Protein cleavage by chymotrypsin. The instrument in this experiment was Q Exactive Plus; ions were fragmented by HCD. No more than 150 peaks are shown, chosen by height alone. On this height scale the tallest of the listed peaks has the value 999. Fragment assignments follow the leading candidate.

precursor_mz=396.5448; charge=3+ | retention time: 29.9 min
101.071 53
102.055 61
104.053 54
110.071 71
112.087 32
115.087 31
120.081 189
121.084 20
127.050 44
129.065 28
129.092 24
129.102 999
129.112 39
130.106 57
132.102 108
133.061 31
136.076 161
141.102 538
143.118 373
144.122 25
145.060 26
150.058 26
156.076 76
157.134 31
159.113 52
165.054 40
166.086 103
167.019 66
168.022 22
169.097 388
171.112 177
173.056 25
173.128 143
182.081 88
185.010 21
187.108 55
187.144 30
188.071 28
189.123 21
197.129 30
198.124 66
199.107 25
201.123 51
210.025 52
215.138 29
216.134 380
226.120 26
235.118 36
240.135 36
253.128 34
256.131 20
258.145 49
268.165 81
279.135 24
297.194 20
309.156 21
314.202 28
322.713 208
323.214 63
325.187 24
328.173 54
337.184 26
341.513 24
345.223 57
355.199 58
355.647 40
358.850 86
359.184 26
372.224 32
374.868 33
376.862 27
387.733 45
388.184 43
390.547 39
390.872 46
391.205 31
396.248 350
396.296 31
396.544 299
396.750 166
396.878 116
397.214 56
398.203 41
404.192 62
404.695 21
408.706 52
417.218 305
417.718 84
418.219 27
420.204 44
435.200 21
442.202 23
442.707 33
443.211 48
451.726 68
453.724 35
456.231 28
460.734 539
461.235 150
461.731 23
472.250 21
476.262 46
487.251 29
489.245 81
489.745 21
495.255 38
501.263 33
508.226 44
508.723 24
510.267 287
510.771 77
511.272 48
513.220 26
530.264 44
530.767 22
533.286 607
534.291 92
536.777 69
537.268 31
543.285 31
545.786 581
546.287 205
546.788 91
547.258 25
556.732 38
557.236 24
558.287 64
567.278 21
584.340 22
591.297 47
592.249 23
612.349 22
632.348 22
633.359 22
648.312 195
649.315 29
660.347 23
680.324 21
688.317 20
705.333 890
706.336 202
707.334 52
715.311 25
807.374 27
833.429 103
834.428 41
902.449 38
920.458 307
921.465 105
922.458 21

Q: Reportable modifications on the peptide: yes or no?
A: No reportable modification.

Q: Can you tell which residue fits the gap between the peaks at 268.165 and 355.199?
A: Delta = 87.034; match: serine (S) (residue mass 87.032).

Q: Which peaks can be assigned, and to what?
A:
ion	m/z
y1	132.10
y2	189.12
y3	345.22
y4	476.26
y5	533.29
y6	648.31
y7	705.33
y8	833.43
y8++	417.22
y9	920.46
y9++	460.73
y10++	510.27
y11++	545.79
b2	169.10
b3	268.17
b4	355.20
b7++	328.17
y2-H2O	171.11
y8-NH3++	408.71
y9-H2O	902.45
y9-H2O++	451.73
y10-H2O++	501.26
y11-H2O++	536.78
y11-NH3++	537.27
b4-H2O	337.18
a2	141.10
parent-NH3+++	390.87
parent+++	396.54
int(GD-CO)	145.06
int(VS-CO)	159.11
int(GD)	173.06
int(VS)	187.11
int(SK-H2O)	198.12
int(SK)	216.13
int(AVS-H2O)	240.14
int(AVS)	258.15
int(VSKG)	372.22
int(SKGD)	388.18
immonium M	104.05
immonium R-NH3	112.09
immonium R	129.11
parent-NH3+++ M+1	391.21
parent+++ M+1	396.88
parent+++ M+2	397.21
y8++ M+1	417.72
y8++ M+2	418.22
y9++ M+1	461.24
y10++ M+1	510.77
y10++ M+2	511.27
y5 M+1	534.29
y11++ M+1	546.29
y11++ M+2	546.79
y6 M+1	649.32
y7 M+1	706.34
y7 M+2	707.33
y8 M+1	834.43
y9 M+1	921.47

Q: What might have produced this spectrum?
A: PAVSKGDGMRGL
Match confidence: very strong, 99%
Other candidates: none in contention

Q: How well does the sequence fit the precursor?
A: A theoretical m/z of 396.5449 puts the error at -0.2 ppm.

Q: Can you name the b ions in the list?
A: b2, b3, b4 and b7.

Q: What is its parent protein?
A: AP-2 complex subunit alpha-1 (AP2A1, O95782), residues 2 to 13 (not unique: other genes encoding it, 1).

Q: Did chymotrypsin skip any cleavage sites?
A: No missed sites.